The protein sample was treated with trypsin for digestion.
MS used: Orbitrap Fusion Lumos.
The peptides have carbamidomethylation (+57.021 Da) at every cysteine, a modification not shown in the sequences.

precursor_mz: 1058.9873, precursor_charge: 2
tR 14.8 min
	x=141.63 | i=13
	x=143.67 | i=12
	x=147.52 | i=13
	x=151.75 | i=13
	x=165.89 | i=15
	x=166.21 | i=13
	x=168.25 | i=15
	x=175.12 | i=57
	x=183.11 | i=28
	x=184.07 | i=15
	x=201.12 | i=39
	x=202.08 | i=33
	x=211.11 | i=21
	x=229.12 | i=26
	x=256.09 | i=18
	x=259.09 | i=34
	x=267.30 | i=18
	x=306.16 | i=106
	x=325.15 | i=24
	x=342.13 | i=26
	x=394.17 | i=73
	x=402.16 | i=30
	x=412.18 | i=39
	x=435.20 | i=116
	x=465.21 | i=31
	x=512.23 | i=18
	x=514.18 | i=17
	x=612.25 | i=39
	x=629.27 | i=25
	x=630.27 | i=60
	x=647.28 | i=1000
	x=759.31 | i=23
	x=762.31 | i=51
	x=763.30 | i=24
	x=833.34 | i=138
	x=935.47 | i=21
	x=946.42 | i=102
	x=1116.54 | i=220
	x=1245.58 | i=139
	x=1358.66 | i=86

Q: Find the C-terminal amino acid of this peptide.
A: That is arginine (R).

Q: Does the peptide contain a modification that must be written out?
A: No.

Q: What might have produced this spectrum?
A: EVNSAEELEGLIADPDEMR, high

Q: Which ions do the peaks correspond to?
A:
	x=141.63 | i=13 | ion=?
	x=143.67 | i=12 | ion=?
	x=147.52 | i=13 | ion=?
	x=151.75 | i=13 | ion=?
	x=165.89 | i=15 | ion=?
	x=166.21 | i=13 | ion=?
	x=168.25 | i=15 | ion=?
	x=175.12 | i=57 | ion=y1
	x=183.11 | i=28 | ion=?
	x=184.07 | i=15 | ion=int(NS-H2O)
	x=201.12 | i=39 | ion=a2
	x=202.08 | i=33 | ion=int(NS)
	x=211.11 | i=21 | ion=b2-H2O
	x=229.12 | i=26 | ion=b2
	x=256.09 | i=18 | ion=?
	x=259.09 | i=34 | ion=int(EE)
	x=267.30 | i=18 | ion=?
	x=306.16 | i=106 | ion=y2
	x=325.15 | i=24 | ion=b3-H2O
	x=342.13 | i=26 | ion=int(PDE)
	x=394.17 | i=73 | ion=?
	x=402.16 | i=30 | ion=int(NSAE)
	x=412.18 | i=39 | ion=b4-H2O
	x=435.20 | i=116 | ion=y3
	x=465.21 | i=31 | ion=?
	x=512.23 | i=18 | ion=?
	x=514.18 | i=17 | ion=?
	x=612.25 | i=39 | ion=b6-H2O
	x=629.27 | i=25 | ion=y5-H2O
	x=630.27 | i=60 | ion=b6
	x=647.28 | i=1000 | ion=y5
	x=759.31 | i=23 | ion=b7
	x=762.31 | i=51 | ion=y6
	x=763.30 | i=24 | ion=?
	x=833.34 | i=138 | ion=y7
	x=935.47 | i=21 | ion=?
	x=946.42 | i=102 | ion=y8
	x=1116.54 | i=220 | ion=y10
	x=1245.58 | i=139 | ion=y11
	x=1358.66 | i=86 | ion=y12

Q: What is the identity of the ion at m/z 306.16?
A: The signal at m/z 306.16 corresponds to y2, namely the last 2 residues (MR), charge 1+.